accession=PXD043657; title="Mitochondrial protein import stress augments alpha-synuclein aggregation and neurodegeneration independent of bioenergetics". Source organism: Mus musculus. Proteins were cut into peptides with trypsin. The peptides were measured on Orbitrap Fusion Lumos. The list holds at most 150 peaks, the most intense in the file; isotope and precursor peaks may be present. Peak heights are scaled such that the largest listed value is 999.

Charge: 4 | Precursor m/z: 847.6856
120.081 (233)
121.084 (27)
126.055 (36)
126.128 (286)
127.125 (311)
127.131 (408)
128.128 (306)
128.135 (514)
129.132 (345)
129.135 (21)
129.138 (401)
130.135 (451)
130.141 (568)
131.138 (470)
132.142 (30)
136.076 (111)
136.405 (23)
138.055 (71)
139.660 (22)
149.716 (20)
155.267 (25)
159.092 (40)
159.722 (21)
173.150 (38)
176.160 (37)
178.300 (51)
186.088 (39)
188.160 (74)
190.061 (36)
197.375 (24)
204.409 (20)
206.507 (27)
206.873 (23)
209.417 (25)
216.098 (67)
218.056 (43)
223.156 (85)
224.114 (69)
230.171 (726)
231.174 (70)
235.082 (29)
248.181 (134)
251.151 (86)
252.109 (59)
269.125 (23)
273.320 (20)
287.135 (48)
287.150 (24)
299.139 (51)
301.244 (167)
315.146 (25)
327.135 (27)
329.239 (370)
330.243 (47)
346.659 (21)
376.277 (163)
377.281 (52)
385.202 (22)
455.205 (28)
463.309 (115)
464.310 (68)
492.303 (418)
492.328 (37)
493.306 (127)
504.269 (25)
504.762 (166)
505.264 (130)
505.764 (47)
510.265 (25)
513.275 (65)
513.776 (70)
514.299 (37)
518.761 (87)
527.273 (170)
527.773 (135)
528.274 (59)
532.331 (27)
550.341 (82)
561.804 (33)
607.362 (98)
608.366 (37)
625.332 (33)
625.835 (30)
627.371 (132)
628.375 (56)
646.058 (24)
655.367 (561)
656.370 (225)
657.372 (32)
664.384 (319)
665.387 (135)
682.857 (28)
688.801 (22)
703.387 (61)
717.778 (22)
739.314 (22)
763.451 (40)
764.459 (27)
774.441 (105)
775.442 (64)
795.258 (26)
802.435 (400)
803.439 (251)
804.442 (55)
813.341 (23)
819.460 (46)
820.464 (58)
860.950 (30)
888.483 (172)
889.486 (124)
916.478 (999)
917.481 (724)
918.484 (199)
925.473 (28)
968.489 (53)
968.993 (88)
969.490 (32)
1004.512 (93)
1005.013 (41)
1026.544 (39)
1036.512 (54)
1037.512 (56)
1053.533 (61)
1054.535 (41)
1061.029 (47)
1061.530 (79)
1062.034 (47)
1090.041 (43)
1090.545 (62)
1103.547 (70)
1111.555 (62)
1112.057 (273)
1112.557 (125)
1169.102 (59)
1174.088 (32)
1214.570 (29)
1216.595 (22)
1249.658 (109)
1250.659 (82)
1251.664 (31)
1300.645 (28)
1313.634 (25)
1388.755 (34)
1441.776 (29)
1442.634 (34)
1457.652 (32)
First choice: (tmt)-VYYFNHITNASQWERPSGGSTVGGSSK(tmt)
Assignment confidence: 99%
Next best: -
Modified residues: a TMT 6/10/11-plex tag on the N-terminus and a TMT 6/10/11-plex tag on K27
Precursor mass error: +2.5 ppm
Bond coverage: 18 of 26
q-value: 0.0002
Precursor neutral mass: 3386.713 Da
Order not shown by the fragments: N9-A10, S11-Q12, W13-E14, P16-T21
Peak identities:
| m/z | ion |
|---|---|
| 120.081 | Imm-F |
| 121.084 | Imm-F iso1 |
| 126.128 | reporter ion |
| 127.125 | reporter ion |
| 127.131 | reporter ion |
| 128.128 | reporter ion |
| 128.135 | reporter ion |
| 129.132 | reporter ion |
| 129.135 | reporter ion |
| 129.138 | reporter ion |
| 130.135 | reporter ion |
| 130.141 | reporter ion |
| 131.138 | reporter ion |
| 132.142 | reporter ion iso1 |
| 136.076 | Imm-Y |
| 159.092 | Imm-W |
| 186.088 | NA internal |
| 216.098 | TN internal |
| 223.156 | y(2)-H2O++ |
| 224.114 | NH-CO internal |
| 230.171 | intact tag |
| 231.174 | intact tag iso1 |
| 251.151 | HI internal |
| 252.109 | NH internal |
| 269.125 | TNA-H2O internal |
| 287.135 | TNA internal |
| 287.150 | QW-CO internal |
| 299.139 | YY-CO internal |
| 301.244 | a(1) |
| 315.146 | QW internal |
| 327.135 | YY internal |
| 329.239 | b(1) |
| 330.243 | b(1) iso1 |
| 376.277 | y(1) |
| 377.281 | y(1) iso1 |
| 463.309 | y(2) |
| 464.310 | y(2) iso1 |
| 492.303 | b(2) |
| 493.306 | b(2) iso1 |
| 518.761 | b(6)-NH3++ |
| 527.273 | b(6)++ |
| 527.773 | b(6)++ iso1 |
| 528.274 | b(6)++ iso2 |
| 532.331 | y(3)-H2O |
| 550.341 | y(3) |
| 607.362 | y(4) |
| 608.366 | y(4) iso1 |
| 625.332 | y(12)++ |
| 625.835 | y(12)++ iso1 |
| 627.371 | a(3) |
| 628.375 | a(3) iso1 |
| 655.367 | b(3) |
| 656.370 | b(3) iso1 |
| 657.372 | b(3) iso2 |
| 664.384 | y(5) |
| 665.387 | y(5) iso1 |
| 703.387 | y(13)++ |
| 763.451 | y(6) |
| 764.459 | y(6) iso1 |
| 774.441 | a(4) |
| 775.442 | a(4) iso1 |
| 802.435 | b(4) |
| 803.439 | b(4) iso1 |
| 804.442 | b(4) iso2 |
| 860.950 | y(15)++ |
| 888.483 | a(5) |
| 889.486 | a(5) iso1 |
| 916.478 | b(5) |
| 917.481 | b(5) iso1 |
| 918.484 | b(5) iso2 |
| 968.489 | y(17)++ |
| 968.993 | y(17)++ iso1 |
| 969.490 | y(17)++ iso2 |
| 1036.512 | b(6)-NH3 |
| 1037.512 | b(6)-NH3 iso1 |
| 1053.533 | b(6) |
| 1054.535 | b(6) iso1 |
| 1061.029 | y(19)++ |
| 1061.530 | b(15)-NH3++ |
| 1062.034 | b(15)-NH3++ iso1 |
| 1111.555 | y(20)++ |
| 1249.658 | y(12) |
| 1250.659 | y(12) iso1 |
| 1251.664 | y(12) iso2 |